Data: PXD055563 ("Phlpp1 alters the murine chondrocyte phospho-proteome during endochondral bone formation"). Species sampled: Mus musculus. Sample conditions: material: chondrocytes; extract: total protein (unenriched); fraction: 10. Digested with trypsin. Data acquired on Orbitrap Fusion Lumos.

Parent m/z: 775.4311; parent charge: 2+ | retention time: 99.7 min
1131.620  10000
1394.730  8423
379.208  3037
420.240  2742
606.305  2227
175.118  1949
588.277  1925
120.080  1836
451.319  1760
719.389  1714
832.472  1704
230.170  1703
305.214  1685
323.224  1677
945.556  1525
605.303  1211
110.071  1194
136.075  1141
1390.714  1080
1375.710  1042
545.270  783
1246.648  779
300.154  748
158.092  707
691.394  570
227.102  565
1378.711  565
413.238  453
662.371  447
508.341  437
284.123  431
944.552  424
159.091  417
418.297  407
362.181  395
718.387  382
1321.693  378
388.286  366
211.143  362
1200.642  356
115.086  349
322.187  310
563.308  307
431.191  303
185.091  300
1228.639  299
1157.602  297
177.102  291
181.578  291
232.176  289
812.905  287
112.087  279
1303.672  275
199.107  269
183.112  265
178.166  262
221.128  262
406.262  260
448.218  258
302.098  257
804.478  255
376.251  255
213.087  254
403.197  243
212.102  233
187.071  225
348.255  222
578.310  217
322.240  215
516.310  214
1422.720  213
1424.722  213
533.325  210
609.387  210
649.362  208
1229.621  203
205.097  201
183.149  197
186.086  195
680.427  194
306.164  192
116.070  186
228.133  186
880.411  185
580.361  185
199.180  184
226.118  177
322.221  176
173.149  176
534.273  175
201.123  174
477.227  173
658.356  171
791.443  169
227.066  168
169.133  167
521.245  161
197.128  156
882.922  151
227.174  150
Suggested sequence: (tmtpro)-N(deam)GELLLPEGFR [99%]
Formula: C64[13C]7H113N15[15N]2O21
Calculated monoisotopic mass: 1548.8472 Da
Precursor error: +0.3 ppm
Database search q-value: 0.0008
Protein's organism: Mus musculus
Assignments: 112.087 is imm(R-NH3), 120.080 is imm(F), 158.092 is y1-NH3, 175.118 is y1, 284.123 is int. PEG, 300.154 is int. GEL, 305.214 is intact tag, 322.187 is y2, 362.181 is y3-NH3, 379.208 is y3, 413.238 is int. GELL, 420.240 is b1, 431.191 is int. PEGF, 578.310 is a3, 588.277 is y5-NH3, 605.303 is y5, 606.305 is b3, 691.394 is a4, 718.387 is y6, 719.389 is b4, 804.478 is a5, 832.472 is b5, 944.552 is y8, 945.556 is b6